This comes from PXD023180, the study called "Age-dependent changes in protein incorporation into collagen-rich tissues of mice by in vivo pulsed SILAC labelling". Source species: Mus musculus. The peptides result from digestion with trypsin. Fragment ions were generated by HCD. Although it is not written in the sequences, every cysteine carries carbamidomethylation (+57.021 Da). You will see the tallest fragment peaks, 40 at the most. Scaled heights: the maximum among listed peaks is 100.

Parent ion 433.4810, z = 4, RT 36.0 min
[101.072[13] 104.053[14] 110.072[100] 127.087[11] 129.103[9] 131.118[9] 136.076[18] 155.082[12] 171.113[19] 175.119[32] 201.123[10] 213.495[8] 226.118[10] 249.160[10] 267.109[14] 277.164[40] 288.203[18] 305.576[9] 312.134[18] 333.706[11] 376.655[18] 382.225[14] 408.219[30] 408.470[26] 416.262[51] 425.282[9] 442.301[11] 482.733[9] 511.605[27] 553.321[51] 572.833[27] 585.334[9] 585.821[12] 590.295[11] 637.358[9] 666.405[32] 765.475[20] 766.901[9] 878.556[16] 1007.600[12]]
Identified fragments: y1 = 175.119 | y2 = 288.203 | y3 = 416.262 | y4 = 553.321 | y4^2 = 277.164 | y5 = 666.405 | y5^2 = 333.706 | y6 = 765.475 | y7 = 878.556 | y8 = 1007.600 | y9^2 = 572.833 | y9^3 = 382.225 | y10^2 = 637.358 | y13^2 = 766.901 | y13^3 = 511.605 | y14^4 = 408.219 | a2 = 171.113 | internal PG-CO = 127.087 | internal PG = 155.082 | internal PGA = 226.118 | internal EH = 267.109 | imm. Q = 101.072 | imm. M = 104.053 | imm. H = 110.072 | y14^4+i = 408.470
Putative IDs:
1) TPGAMEHELVLHQLR [0.99]
Calculated mass: 1729.8934 Da; Precursor mass error: +0.9 ppm; Explained intensity: 78%; Bonds covered: 12 of 14; Neutral mass: 1729.895 Da; Stretches of unproven order: G3-M5